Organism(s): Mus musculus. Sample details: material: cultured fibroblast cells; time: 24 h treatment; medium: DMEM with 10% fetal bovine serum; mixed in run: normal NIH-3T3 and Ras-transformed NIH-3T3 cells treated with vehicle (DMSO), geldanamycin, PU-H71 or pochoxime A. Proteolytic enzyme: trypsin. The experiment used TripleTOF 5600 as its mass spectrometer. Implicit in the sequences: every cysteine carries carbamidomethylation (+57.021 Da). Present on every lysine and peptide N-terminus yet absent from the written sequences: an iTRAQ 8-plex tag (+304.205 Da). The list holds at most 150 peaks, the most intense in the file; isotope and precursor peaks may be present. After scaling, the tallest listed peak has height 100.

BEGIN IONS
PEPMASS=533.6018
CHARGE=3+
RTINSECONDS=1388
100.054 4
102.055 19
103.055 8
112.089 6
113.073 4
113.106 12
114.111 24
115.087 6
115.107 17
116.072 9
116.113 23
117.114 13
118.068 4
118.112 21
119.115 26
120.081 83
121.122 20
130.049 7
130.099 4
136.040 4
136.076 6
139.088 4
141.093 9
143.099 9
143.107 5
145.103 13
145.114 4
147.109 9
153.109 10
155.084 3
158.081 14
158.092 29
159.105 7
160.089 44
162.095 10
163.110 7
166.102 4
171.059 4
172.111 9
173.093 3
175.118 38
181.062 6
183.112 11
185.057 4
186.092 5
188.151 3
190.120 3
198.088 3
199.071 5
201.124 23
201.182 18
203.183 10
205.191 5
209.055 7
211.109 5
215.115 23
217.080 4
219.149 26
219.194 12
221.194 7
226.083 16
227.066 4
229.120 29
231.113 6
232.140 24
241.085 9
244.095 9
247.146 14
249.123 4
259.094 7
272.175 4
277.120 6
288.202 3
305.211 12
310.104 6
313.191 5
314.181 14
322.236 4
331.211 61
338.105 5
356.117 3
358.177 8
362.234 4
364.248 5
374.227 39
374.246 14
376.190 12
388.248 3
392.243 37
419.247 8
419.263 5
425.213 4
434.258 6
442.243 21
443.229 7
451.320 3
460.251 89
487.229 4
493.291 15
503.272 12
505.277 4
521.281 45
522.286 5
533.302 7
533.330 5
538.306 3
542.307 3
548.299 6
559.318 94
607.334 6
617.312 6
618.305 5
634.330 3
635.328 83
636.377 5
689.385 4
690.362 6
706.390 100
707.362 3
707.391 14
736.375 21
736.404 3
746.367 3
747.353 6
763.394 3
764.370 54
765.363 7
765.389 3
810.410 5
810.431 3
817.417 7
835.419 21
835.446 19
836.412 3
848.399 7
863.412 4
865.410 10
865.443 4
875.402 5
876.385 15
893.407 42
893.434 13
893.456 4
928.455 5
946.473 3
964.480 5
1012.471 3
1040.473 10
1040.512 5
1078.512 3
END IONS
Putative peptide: SENEEFVEVGR (prob. 99%)
Mods: only the fixed ones
Chemical formula: C61[13C]7H107N18[15N]O25
Theoretical neutral mass: 1597.7891 Da
Matched intensity: 60%
Protein: cAMP-dependent protein kinase type I-alpha regulatory subunit (Prkar1a, Q9DBC7)
Protein's organism: Mus musculus
Neutral mass: 1597.784 Da
What each peak is:
- immonium E, 102.06
- reporter, 113.11
- reporter, 114.11
- reporter, 115.11
- reporter, 116.11
- reporter, 117.11
- reporter, 118.11
- reporter, 119.12
- reporter, 121.12
- y1-NH3+, 158.09
- y1+, 175.12
- int(VE-CO), 201.12
- int(VE-H2O), 211.11
- y2-NH3+, 215.12
- int(VE), 229.12
- y2+, 232.14
- int(EF-CO), 249.12
- int(EE), 259.09
- int(EF), 277.12
- intact tag, 305.21
- y3-NH3+, 314.18
- y3+, 331.21
- a1+, 364.25
- b1+, 392.24
- y4-H2O+, 442.24
- y4-NH3+, 443.23
- y4+, 460.25
- a2+, 493.29
- b2-H2O+, 503.27
- b2+, 521.28
- b2+ 13C, 522.29
- y5+, 559.32
- a3+, 607.33
- b3-H2O+, 617.31
- b3-NH3+, 618.31
- b3+, 635.33
- y6+, 706.39
- y6+ 13C, 707.39
- a4+, 736.38
- b4-H2O+, 746.37
- b4-NH3+, 747.35
- b4+, 764.37
- y7-H2O+, 817.42
- y7+, 835.42
- b5-H2O+, 875.40
- b5-NH3+, 876.39
- b5+, 893.41
- y8-H2O+, 946.47
- y8+, 964.48
- b6+, 1040.47
- y9+, 1078.51